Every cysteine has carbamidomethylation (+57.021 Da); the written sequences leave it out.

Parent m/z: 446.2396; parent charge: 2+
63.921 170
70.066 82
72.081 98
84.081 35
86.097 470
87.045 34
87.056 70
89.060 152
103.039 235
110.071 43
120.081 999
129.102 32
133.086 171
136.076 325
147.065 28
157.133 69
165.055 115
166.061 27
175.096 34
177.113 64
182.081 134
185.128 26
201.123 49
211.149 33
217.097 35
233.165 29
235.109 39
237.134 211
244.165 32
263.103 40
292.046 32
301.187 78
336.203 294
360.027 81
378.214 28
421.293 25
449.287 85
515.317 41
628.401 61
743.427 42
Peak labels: 120.081 is F immonium, 86.097 is L/I immonium, 136.076 is Y immonium, 336.203 is b3, 237.134 is b2, 182.081 is y1, 72.081 is V immonium, 449.287 is b4, 87.056 is N immonium, 110.071 is H immonium, 421.293 is a4
Possible identities:
#1 VHVIFNY	0.85
Formula: C44H62N10O10; Calculated mass: 890.4650 Da; Precursor mass error: -0.4 ppm; Intensity explained: 59%; Organism: Mus musculus; Stretches of unproven order: V1-H2, F5-N6

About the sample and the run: Sample origin: Mus musculus. Experimental condition: strain: NOD; material: pancreatic islets. The proteins underwent trypsin digestion. Measured on timsTOF. Peaks come from MaxQuant's processed lists, in which most multiply charged fragments are given as 1+.